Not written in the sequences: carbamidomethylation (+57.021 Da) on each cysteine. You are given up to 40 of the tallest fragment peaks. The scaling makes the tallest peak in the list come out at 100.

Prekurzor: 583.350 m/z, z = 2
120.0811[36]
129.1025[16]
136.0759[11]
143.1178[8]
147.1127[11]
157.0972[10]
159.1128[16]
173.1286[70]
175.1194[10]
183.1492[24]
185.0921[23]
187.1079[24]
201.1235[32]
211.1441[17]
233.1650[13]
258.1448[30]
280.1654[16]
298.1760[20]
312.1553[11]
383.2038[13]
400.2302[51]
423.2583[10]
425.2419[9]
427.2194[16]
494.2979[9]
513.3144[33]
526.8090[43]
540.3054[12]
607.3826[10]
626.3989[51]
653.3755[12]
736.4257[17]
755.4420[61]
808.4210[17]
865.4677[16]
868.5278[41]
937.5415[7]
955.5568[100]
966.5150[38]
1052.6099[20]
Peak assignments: [(157.0972, "PS-CO internal"), (173.1286, "SL-CO internal"), (175.1194, "y1"), (183.1492, "a2"), (185.0921, "PS internal"), (201.1235, "SL internal"), (211.1441, "b2"), (280.1654, "b3-H2O"), (298.1760, "b3"), (383.2038, "y3-NH3"), (400.2302, "y3"), (427.2194, "PSLE internal"), (513.3144, "y4"), (526.8090, "y9²⁺"), (540.3054, "b5"), (626.3989, "y5"), (755.4420, "y6"), (868.5278, "y7"), (937.5415, "y8-H2O"), (955.5568, "y8"), (1052.6099, "y9")]
Peptide matches:
- LPSLELLPQR [99%]
Mods: none
Elemental formula: C53H92N14O15
Calculated mass: 1164.6867 Da
Matched intensity: 68%
Bonds covered: 8 of 9
Organism: Saccharomyces cerevisiae
Precursor neutral mass: 1164.685 Da
Specificity: one end was not made by the enzyme
Residues the ladder does not order: P8-Q9

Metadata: The biological material was derived from Saccharomyces cerevisiae. Conditions of this sample: material: affinity-purified protein complexes from cell lysate; medium: YPD rich medium; time: grown to OD600 1.0; extract: anti-FLAG or IgG bead affinity purification, on-bead trypsin digest. The proteins underwent trypsin digestion. MS instrument: Q Exactive HF | fragmentation: HCD.